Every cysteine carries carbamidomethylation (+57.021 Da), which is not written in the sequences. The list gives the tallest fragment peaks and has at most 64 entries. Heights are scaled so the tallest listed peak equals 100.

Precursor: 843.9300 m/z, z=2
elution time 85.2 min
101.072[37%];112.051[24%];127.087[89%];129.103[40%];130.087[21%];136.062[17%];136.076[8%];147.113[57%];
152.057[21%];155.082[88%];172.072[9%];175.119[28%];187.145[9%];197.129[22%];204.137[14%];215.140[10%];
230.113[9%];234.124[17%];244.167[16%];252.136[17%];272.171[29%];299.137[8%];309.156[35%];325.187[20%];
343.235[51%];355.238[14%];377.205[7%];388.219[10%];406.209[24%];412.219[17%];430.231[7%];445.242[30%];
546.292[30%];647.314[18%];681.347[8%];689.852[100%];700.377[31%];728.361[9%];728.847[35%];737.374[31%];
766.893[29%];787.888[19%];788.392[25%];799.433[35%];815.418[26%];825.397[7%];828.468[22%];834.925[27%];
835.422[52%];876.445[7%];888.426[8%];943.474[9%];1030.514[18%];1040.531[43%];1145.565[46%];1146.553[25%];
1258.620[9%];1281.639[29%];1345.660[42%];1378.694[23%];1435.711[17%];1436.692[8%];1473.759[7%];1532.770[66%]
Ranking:
1. GPPGPPGSPGSPGVTGPSGK (confidence 99%)
PTMs: none | Chemical formula: C73H115N21O25 | Monoisotopic mass: 1685.8373 Da | Precursor error: +4.8 ppm | Share of listed intensity explained: 59% | Observed mass: 1685.845 Da | Residues the ladder does not order: P6-S8, G10-S11, P12-V14, P17-S18
Fragment matches: a2 127.087, y1-H2O 129.103, y1-NH3 130.087, y1 147.113, b2 155.082, y2 204.137, b3-H2O 234.124, b3 252.136, int. GSPG 299.137, b4 309.156, y4 388.219, b5 406.209, int. PGVTG 412.219, y5 445.242, y6 546.292, b8 647.314, y16-NH3^2 681.347, y16^2 689.852, y18^2 766.893, y9 799.433, y19^2 815.418, prec-H2O^2 834.925, prec-NH3^2 835.422, b11 888.426, y11 943.474, y12 1040.531, y15 1281.639, y16 1378.694, y17 1435.711, y18 1532.770

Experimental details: The origin of the sample is Homo sapiens. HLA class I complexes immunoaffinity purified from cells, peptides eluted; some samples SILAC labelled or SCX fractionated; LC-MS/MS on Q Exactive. Sample details: material: cells; extract: HLA class I bound peptides (immunoprecipitation); fraction: SCX fraction 1. Method used for fragmentation: HCD.